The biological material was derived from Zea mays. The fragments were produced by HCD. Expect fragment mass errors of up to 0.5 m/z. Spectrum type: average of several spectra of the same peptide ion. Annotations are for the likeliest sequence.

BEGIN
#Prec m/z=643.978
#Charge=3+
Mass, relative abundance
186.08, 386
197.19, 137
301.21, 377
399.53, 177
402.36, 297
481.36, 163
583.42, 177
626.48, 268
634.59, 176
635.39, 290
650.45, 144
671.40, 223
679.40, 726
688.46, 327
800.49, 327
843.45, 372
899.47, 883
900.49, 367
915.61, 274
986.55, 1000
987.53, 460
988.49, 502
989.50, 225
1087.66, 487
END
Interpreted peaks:
b6^2	301.21
y4	402.36
b6-H2O	583.42
b12^2	626.48
y6	679.40
b8	843.45
y8	899.47
y8 M+1	900.49
y9	986.55
y9 M+1	987.53
y10	1087.66
Best match: HPSHAAELTSGYYNLGGR
How sure: high, 90%
PTMs: none | Elemental formula: C84H124N26O27 | Monoisotopic mass: 1928.9129 Da | Explained intensity: 62% | Bond coverage: 6 of 17 | Residues whose order the peaks leave open: H1-A6, E7-L8, G11-Y12, Y13-N14, L15-R18